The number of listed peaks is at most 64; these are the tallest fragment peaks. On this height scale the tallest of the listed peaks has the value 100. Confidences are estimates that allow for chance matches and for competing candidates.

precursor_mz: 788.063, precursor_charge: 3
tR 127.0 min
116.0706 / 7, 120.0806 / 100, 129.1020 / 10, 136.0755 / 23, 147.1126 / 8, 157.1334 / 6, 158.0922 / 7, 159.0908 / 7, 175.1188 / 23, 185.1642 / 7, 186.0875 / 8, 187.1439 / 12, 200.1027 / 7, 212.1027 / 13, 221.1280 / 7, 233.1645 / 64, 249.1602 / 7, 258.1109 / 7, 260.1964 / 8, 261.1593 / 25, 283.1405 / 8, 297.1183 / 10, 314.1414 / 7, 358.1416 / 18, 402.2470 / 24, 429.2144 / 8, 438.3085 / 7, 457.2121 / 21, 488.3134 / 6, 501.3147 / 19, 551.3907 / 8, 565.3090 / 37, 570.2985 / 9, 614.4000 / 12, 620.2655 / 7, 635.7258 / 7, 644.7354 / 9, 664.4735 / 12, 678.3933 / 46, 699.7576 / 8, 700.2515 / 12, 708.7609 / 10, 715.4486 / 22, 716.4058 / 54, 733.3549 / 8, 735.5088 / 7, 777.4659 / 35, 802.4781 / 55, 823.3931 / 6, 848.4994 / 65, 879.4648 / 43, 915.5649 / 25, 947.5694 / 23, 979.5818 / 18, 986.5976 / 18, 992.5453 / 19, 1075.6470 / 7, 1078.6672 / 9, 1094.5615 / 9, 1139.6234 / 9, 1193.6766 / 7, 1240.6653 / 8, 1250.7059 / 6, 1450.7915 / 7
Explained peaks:
147.1126: y1+
260.1964: y2+
488.3134: y4+
716.4058: y6+
879.4648: y7+
992.5453: y8+
1139.6234: y9+
1240.6653: y10+
261.1593: b2+
129.1020: y1-H2O+
233.1645: a2+
200.1027: int AGA
358.1416: int PME
457.2121: int PMEV
570.2985: int PMEVL
120.0806: imm(F)
136.0755: imm(Y)
Assignment: FISGSMAGATAQTFIYPMEVLK [90%]
PTMs: none
Bonds covered: 9 of 21
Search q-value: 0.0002
Protein: Mitochondrial adenyl nucleotide antiporter SLC25A24 (Slc25a24, Q8BMD8)
Location: 290-311
Protein's organism: Mus musculus
Measured neutral mass: 2361.167 Da
Order not shown by the fragments: F1-I2, S3-Q12, P17-M18, E19-V20

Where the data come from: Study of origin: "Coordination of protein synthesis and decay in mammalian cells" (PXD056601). Biological source: Mus musculus. Enzyme used for proteolysis: trypsin. Measured on Orbitrap Exploris 480 (HCD).